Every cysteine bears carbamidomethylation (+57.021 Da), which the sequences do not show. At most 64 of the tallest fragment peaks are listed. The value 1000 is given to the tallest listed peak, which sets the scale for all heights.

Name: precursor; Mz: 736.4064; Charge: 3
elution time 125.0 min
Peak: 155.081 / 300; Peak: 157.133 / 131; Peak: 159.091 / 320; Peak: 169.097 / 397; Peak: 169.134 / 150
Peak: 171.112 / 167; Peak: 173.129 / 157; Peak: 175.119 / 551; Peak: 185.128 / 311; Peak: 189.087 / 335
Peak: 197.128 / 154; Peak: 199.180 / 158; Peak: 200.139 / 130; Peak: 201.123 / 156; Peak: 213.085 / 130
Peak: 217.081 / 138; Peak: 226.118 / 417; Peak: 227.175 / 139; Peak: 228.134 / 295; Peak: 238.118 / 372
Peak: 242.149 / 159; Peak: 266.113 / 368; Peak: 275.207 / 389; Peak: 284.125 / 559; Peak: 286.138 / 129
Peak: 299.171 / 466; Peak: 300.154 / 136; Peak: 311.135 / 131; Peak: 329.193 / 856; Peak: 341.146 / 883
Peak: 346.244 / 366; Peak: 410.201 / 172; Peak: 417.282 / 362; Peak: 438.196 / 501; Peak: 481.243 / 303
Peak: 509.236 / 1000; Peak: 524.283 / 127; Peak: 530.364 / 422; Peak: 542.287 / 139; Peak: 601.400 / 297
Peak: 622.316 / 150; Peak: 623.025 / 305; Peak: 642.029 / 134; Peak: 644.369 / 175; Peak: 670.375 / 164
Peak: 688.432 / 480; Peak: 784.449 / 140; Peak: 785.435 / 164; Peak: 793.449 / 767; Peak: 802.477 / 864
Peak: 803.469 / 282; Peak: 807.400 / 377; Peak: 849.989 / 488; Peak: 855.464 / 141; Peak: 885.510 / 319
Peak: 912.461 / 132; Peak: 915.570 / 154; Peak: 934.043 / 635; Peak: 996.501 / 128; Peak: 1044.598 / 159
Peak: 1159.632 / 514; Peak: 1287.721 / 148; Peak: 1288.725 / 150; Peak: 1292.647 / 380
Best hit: [Gln->pyro-Glu]-QTAGPALNALKDEINSALAAKK
P(correct): 99%
Backbone bonds with an ion: 18 of 21
From protein: Phenylalanine--tRNA ligase alpha subunit (pheS, Q5LMG9)
Observed mass: 2206.197 Da
Stretches of unproven order: Q1-T2, N8-A9
Peak annotations:
155.08 → int. GP
157.13 → int. AL-CO
169.10 → int. PA
185.13 → int. AL
200.14 → int. AK
213.09 → b2
226.12 → int. AGP
228.13 → int. LN
266.11 → b3-H2O
275.21 → y2
284.13 → b3
299.17 → int. ALN
341.15 → b4
346.24 → y3
410.20 → a5
417.28 → y4
438.20 → b5
481.24 → a6
509.24 → b6
530.36 → y5
601.40 → y6
622.32 → b7
642.03 → y19+++
644.37 → y12++
688.43 → y7
784.45 → y15-H2O++
793.45 → y15++
802.48 → y8
807.40 → b9
849.99 → y16++
885.51 → y17++
915.57 → y9
934.04 → y18++
1044.60 → y10
1159.63 → y11
1287.72 → y12
1288.73 → y12 13C
1292.65 → b13

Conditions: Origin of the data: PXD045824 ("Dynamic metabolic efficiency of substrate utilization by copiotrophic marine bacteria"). The study's record names Alteromonas macleodii and Ruegeria pomeroyi DSS-3. Recorded for this sample: strain: DSS-3; material: cells; medium: acetate. The digesting enzyme was trypsin. Instrument used: Orbitrap Fusion.